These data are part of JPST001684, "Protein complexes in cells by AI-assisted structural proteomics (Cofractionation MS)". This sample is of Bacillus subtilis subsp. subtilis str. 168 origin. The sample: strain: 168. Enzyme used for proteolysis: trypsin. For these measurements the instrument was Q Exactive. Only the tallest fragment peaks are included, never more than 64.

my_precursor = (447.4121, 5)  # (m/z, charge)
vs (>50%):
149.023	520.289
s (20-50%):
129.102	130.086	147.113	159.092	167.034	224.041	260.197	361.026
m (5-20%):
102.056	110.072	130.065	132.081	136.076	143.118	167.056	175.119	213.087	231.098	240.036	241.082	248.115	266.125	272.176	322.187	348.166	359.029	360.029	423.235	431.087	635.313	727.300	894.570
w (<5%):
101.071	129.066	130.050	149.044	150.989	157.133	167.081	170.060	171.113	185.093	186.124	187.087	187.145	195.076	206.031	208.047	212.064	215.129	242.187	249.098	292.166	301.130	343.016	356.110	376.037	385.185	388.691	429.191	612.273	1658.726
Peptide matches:
1) GAHYKPDYPERNDDEWLK (90%)
Chemical formula: C100H141N27O32
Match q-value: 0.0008
Residues whose order the peaks leave open: G1-A2, K5-D7, Y8-D14, E15-W16
Peak annotations: 147.113 [y(1)]; 260.197 [y(2)]; 129.066 [b(2)]; 266.125 [b(3)]; 429.191 [b(4)]; 385.185 [b(7)++]; 1658.726 [b(14)]; 129.102 [y(1)-H2O]; 130.086 [y(1)-NH3]; 242.187 [y(2)-H2O]; 215.129 [y(3)-NH3++]; 248.115 [b(3)-H2O]; 101.071 [a(2)]; 612.273 [internal PERND]; 727.300 [internal PERNDD]; 102.056 [Imm-E]; 110.072 [Imm-H]; 136.076 [Imm-Y]; 159.092 [Imm-W]